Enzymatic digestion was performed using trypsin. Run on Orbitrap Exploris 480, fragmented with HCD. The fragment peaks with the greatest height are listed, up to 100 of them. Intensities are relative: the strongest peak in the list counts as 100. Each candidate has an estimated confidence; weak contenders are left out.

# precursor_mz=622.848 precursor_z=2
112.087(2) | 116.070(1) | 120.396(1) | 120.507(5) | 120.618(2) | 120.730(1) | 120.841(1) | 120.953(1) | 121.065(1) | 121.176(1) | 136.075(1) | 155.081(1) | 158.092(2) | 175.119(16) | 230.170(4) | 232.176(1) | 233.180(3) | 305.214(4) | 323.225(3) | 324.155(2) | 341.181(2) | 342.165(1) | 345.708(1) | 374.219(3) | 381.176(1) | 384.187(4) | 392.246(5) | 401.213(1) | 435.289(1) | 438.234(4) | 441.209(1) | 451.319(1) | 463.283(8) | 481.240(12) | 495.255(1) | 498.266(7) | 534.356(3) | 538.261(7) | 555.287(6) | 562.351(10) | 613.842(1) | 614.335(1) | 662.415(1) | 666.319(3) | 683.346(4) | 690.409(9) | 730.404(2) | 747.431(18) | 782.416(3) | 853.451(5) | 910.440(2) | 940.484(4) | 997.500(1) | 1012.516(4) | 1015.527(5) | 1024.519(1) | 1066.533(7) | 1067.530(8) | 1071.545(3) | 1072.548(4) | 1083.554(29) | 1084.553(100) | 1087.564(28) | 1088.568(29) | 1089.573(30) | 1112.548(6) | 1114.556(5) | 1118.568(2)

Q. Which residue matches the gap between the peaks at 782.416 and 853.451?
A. It works out to 71.035, which fits alanine (A) (residue mass 71.037).

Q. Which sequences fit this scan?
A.
* (tmtpro)-SAVQGPPER (99%)

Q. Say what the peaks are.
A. 112.087 = immonium R-17, 158.092 = y1-17, 175.119 = y1, 305.214 = intact tag, 324.155 = internal PPE, 381.176 = internal GPPE, 384.187 = y3-17, 392.246 = b1, 401.213 = y3, 435.289 = a2, 463.283 = b2, 481.240 = y4-17, 498.266 = y4, 534.356 = a3, 538.261 = y5-17, 555.287 = y5, 562.351 = b3, 613.842 = parent-18^2, 614.335 = parent-17^2, 662.415 = a4, 666.319 = y6-17, 683.346 = y6, 690.409 = b4, 730.404 = b5-17, 747.431 = b5, 782.416 = y7, 853.451 = y8

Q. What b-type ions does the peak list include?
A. b1, b2, b3, b4 and b5.

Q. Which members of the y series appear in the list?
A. y1, y3, y4, y5, y6, y7 and y8.

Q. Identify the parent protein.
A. Immunoglobulin heavy constant alpha 1 (IGHA1, P01876), residues 169 to 177; number of other genes with the same peptide: 1.

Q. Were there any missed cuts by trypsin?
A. Missed sites: 0.